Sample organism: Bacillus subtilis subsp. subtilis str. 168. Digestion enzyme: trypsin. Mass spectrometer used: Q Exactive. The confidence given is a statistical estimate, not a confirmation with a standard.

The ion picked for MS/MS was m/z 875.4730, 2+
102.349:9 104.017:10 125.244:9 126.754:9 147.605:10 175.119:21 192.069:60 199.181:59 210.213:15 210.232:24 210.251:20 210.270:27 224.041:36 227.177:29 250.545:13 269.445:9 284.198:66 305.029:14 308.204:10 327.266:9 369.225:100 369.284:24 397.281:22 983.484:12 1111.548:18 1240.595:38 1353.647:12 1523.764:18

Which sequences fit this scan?
1. IIGLLEQEENIEPPR, very strong, 99%

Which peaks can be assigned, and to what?
m/z 175.119: y1
m/z 369.225: y3
m/z 983.484: y8
m/z 1111.548: y9
m/z 1240.595: y10
m/z 1353.647: y11
m/z 1523.764: y13
m/z 227.177: b2
m/z 284.198: b3
m/z 397.281: b4
m/z 199.181: a2

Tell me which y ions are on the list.
y1, y3, y8, y9, y10, y11 and y13.

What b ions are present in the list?
b2, b3 and b4.

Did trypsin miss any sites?
None were missed.